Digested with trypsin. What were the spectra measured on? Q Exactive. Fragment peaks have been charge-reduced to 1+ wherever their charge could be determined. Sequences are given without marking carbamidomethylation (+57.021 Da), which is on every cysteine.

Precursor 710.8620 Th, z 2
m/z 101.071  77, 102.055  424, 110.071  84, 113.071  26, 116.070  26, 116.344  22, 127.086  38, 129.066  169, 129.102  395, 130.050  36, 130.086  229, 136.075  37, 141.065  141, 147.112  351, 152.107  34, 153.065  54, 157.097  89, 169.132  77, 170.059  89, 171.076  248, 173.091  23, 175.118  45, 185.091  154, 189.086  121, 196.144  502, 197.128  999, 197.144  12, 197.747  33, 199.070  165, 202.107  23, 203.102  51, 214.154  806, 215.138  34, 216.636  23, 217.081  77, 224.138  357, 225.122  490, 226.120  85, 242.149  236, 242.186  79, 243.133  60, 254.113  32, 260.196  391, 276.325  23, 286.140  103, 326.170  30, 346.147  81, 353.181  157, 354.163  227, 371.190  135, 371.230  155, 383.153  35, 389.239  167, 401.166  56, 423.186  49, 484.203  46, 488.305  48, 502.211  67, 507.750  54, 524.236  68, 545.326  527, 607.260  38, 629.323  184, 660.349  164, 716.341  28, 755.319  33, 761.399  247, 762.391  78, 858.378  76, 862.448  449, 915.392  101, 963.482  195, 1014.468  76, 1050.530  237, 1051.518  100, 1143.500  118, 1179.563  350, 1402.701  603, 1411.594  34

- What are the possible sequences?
  QLESTTTDGVELK
How sure: very strong

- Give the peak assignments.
    101.071 a1
  102.055 imm. E
  129.102 y1-H2O
  130.086 y1-NH3
  147.112 y1
  157.097 internal-GV
  171.076 internal-ST-H2O
  185.091 internal-TT-H2O
  189.086 internal-ST
  199.070 internal-ES-H2O
  203.102 internal-TT
  214.154 a2
  215.138 internal-LE-CO
  217.081 internal-ES
  224.138 b2-H2O
  225.122 b2-NH3
  242.149 b2
  242.186 y2-H2O
  243.133 internal-LE
  260.196 y2
  286.140 internal-GVE
  353.181 b3-H2O
  354.163 b3-NH3
  371.190 b3
  371.230 y3-H2O
  389.239 y3
  401.166 internal-DGVE
  488.305 y4
  545.326 y5
  660.349 y6
  761.399 y7
  858.378 b8-H2O
  862.448 y8
  915.392 b9-H2O
  1014.468 b10-H2O
  1050.530 y10
  1179.563 y11